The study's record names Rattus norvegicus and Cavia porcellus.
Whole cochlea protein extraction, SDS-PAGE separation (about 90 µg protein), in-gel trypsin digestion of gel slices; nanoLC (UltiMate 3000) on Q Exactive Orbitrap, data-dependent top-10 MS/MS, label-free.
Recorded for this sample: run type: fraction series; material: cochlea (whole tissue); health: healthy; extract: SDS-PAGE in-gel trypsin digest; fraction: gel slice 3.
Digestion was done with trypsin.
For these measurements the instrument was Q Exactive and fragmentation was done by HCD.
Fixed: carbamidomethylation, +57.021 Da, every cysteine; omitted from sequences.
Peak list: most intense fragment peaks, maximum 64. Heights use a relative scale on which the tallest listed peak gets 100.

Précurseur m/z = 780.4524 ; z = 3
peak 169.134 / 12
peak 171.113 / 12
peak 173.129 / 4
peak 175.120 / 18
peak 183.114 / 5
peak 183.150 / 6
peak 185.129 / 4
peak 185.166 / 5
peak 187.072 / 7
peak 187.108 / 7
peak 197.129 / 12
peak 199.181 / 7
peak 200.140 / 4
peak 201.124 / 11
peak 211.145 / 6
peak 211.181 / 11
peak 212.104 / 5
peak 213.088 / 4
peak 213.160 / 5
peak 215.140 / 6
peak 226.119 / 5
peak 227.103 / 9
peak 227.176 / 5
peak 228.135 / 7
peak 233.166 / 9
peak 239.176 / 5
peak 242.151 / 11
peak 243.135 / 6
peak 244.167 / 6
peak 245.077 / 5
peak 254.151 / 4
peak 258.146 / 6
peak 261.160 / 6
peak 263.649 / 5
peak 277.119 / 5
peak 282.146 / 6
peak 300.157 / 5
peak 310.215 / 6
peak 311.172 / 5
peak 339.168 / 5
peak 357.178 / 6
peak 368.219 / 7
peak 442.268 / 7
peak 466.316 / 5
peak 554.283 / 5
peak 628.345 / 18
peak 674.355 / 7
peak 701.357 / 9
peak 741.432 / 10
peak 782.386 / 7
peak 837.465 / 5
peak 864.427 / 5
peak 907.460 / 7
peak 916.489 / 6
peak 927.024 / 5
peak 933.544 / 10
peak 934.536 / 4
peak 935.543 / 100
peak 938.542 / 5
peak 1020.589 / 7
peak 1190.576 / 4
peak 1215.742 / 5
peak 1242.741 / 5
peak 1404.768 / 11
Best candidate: GLEGLPVLRPQQNPVLPVAGER
Estimated probability: 0.90
Mass error: +9.9 ppm
Intensity explained: 42%
Bonds covered: 8 of 21
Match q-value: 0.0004
Source protein: Methionine--tRNA ligase, cytoplasmic (MARS1, H0VMF1)
Species: Cavia porcellus
Neutral mass: 2338.335 Da
Order taken from the database: G1-L2, P6-R9, P10-V15, P17-E21
Peak identities: y1 at 175.120, y6 at 628.345, y7 at 741.432, y13 at 1404.768, y17^2 at 935.543, y19^2 at 1020.589, b2 at 171.113, b3 at 300.157, b4 at 357.178, y17-NH3^2 at 927.024, b3-H2O at 282.146, b4-H2O at 339.168, int VAG at 228.135, int LPV at 310.215, int NPV at 311.172, int PVLR at 466.316